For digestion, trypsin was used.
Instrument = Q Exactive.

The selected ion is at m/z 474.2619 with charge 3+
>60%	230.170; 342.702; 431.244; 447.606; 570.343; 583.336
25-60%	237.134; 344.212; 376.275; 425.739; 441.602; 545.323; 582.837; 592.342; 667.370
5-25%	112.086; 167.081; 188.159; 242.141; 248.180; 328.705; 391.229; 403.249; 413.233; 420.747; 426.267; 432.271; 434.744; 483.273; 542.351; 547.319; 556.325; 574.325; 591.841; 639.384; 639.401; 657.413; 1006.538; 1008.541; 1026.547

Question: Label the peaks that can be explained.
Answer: immonium R-NH3 at 112.086; whole tag at 230.170; b(4)++ at 342.702; b(1)+ at 344.212; y(1)+ at 376.275; b(5)++ at 391.229; a(2)+ at 403.249; b(2)-H2O+ at 413.233; b(6)-H3PO4++ at 425.739; b(2)+ at 431.244; parent-H3PO4+++ at 441.602; y(3)-H3PO4+ at 542.351; y(4)-H3PO4+ at 639.401; b(4)-NH3+ at 667.370

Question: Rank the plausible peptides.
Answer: (tmt)-NSPRPS(ph)PK(tmt) - very strong

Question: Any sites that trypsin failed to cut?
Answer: Zero.

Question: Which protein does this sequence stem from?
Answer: SLAIN motif-containing protein 2 (SLAIN2, Q9P270), residues 348 to 355.

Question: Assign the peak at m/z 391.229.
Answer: m/z 391.229: b(5)++, the first 5 residues (NSPRP), charge 2+.

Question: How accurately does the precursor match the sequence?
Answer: theoretical_mz=474.2620; error=-0.2 ppm.